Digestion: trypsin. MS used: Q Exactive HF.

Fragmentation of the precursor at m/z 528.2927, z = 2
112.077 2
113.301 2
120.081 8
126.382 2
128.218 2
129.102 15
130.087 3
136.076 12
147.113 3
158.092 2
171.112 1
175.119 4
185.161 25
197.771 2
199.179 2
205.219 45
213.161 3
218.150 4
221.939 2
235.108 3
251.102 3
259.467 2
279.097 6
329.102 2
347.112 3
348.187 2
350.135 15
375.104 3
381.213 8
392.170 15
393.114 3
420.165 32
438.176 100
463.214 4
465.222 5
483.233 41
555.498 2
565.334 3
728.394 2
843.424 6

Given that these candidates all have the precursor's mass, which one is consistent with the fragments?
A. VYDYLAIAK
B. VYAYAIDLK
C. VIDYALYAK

VIDYALYAK, candidate C.

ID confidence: very high
Peaks accounted for: 129.102 = y(1)-H2O | 136.076 = imm. Y | 381.213 = y(3) | 843.424 = y(7) | 218.150 = y(2) | 130.087 = y(1)-NH3 | 213.161 = b(2) | 147.113 = y(1) | 565.334 = y(5) | 728.394 = y(6)